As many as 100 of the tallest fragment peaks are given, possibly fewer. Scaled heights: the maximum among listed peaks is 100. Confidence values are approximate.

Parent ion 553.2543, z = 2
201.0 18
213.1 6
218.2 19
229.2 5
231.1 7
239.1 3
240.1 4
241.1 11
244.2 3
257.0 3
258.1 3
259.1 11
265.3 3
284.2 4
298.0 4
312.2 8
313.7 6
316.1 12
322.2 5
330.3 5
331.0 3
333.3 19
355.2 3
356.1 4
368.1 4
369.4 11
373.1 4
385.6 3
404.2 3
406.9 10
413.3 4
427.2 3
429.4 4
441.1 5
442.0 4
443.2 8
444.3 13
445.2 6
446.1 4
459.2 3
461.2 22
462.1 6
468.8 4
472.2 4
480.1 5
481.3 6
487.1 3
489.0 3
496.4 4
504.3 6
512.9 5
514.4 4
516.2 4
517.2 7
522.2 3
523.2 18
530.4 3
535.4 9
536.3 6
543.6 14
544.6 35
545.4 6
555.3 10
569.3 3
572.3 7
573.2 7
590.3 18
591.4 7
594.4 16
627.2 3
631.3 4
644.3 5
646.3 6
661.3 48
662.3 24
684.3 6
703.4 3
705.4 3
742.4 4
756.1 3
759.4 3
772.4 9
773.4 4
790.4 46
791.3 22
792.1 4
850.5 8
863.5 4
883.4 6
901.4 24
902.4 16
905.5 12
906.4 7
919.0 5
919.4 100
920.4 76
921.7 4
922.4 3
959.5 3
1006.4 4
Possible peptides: {"SVEEAEQDAK": 0.99}
Mods: none | Monoisotopic mass: 1104.4935 Da | Precursor mass error: +0.5 ppm | Share of listed intensity explained: 49% | Bond coverage: 8 of 9 | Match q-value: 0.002 | Termini: one end was not made by the enzyme
Fragment ions:
y8 919.4
y6 661.3
y7 790.4
precursor-H2O++ 544.6
y8-H2O 901.4
y6 M+1 662.3
y7 M+1 791.3
y4 461.2
y2 218.2
y3 333.3
y5 590.3
y2-NH3 201.0
y4-NH3 444.3
b3 316.1
y7-H2O 772.4
y4-H2O 443.2
y5 M+1 591.4
y5-NH3 573.2
y5-H2O 572.3
y4 M+1 462.1
y6-NH3 644.3
b5 516.2
b4-H2O 427.2
b9 959.5

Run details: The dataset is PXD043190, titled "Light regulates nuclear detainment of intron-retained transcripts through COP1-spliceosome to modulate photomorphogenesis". The sample was taken from Arabidopsis thaliana. Sample details: genotype: DCS6 overexpression (YFP tag); treatment: immunoprecipitation bait DCS6 (YFP tag). Digestion enzyme: trypsin. Acquired on Orbitrap Fusion with HCD. Fragment m/z values are accurate only to about 0.5.